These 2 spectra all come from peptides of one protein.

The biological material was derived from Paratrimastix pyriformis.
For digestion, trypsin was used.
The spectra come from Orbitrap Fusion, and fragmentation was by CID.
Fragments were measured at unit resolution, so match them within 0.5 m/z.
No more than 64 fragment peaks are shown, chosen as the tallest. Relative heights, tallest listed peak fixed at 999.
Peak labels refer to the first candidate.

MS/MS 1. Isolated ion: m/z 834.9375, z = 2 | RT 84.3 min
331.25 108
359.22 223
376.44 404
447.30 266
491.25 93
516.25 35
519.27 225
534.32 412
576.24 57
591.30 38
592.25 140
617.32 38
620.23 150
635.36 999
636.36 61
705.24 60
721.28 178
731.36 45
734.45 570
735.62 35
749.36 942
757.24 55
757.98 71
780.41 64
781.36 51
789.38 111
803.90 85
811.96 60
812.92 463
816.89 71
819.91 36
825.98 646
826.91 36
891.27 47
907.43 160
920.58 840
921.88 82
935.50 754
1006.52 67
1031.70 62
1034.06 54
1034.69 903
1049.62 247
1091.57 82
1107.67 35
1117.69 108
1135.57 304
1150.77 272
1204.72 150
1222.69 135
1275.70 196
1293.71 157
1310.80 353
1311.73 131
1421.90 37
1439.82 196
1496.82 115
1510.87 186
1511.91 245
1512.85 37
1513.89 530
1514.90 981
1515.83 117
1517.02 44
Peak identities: y_4+ 635.36, b_4+ 749.36, b_6+ 1034.69, y_6+ 920.58, b_5+ 935.50, precursor-H2O++ 825.98, y_5+ 734.45, y_3+ 534.32, y_1+ 376.44, y_9+ 1310.80, b_7+ 1135.57, y_8+ 1150.77, y_2+ 447.30, y_7+ 1049.62, b_2+ 519.27, b_1+ 359.22, b_9-H2O+ 1275.70, a_4+ 721.28, a_5+ 907.43, b_9+ or y_9-NH3+ 1293.71, b_3+ 620.23, b_8-H2O+ 1204.72, a_3+ 592.25, b_8+ 1222.69, y_9+ M+1 1311.73, b_7-H2O+ 1117.69, a_1+ 331.25, a_2+ 491.25, a_6+ 1006.52, y_7-H2O+ 1031.70, y_4+ M+1 636.36, b_4-H2O+ 731.36, y_4-H2O+ 617.32, y_5+ M+1 735.62
Peptide call: (+229.16)-EC(+57.02)TEWVTSAK(+229.16)
P(correct): 0.99
Close rivals: none close

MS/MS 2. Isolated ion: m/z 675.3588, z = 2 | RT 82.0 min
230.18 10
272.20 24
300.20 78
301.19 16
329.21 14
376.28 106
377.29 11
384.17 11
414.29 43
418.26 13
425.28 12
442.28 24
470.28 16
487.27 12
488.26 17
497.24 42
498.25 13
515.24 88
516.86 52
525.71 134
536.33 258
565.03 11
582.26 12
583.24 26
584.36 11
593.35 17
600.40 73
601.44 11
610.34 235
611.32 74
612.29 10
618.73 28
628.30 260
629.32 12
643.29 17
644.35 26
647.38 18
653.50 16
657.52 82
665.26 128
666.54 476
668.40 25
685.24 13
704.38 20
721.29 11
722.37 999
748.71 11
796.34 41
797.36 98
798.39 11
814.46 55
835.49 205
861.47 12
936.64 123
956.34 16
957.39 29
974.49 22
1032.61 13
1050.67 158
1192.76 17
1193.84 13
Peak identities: y_4+ 722.37, precursor-H2O++ 666.54, b_5+ 628.30, y_2+ 536.33, b_5-H2O+ 610.34, y_5+ 835.49, y_7+ 1050.67, y_7++ 525.71, y_3+ 665.26, y_6+ 936.64, y_1+ 376.28, b_7-NH3+ 797.36, b_4+ 515.24, b_2+ 300.20, a_5+ 600.40, b_7+ 814.46, y_7-H2O++ 516.86, b_3+ 414.29, b_4-H2O+ 497.24, b_7-H2O+ 796.34, b_8-NH3+ 957.39, y_8++ 618.73, b_6-NH3+ 668.40, a_2+ 272.20, b_8+ 974.49, y_4-H2O+ 704.38, b_5+ M+1 629.32, b_7-NH3+ M+1 798.39, y_1+ M+1 377.29
Peptide call: LWNTLGEC(+57.02)K(+229.16)
P(correct): 0.99
Close rivals: none close

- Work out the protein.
  Guanine nucleotide-binding protein (PAPYR_234, A0ABQ8UVT2).

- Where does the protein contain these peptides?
  LWNTLGECK (137-145), ECTEWVTSAK (150-159).

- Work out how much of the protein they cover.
  Covered residues: 19/321 (6%).